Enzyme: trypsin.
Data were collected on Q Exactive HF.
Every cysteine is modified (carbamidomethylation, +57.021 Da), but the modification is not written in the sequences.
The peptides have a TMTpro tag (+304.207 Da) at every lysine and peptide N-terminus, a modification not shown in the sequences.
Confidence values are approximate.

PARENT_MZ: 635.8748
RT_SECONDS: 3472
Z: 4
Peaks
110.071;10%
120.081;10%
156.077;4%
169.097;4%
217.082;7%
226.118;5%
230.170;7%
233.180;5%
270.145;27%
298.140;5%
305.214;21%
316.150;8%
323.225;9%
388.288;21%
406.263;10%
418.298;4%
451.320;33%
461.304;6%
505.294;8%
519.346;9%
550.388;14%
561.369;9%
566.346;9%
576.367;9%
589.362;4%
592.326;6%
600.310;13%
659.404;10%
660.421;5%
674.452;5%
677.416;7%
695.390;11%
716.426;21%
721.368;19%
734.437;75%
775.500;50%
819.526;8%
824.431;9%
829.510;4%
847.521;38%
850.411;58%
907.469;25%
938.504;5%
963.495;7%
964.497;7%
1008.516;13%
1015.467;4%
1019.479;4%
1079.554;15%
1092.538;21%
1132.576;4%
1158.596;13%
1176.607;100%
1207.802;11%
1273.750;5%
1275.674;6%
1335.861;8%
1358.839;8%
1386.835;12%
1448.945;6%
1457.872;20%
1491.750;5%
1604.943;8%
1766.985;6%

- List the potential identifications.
  1. AESEELEIQKPQVK, 99%

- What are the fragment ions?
  451.320 is y1+ | 550.388 is y2+ | 775.500 is y4+ | 1207.802 is y5+ | 1335.861 is y6+ | 1448.945 is y7+ | 505.294 is b2+ | 592.326 is b3+ | 721.368 is b4+ | 850.411 is b5+ | 963.495 is b6+ | 1092.538 is b7+ | 674.452 is internal IQK | 305.214 is tag ion | 964.497 is b6+ 13C

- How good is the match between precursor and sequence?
  Theoretical m/z 635.8743; mass error +0.9 ppm.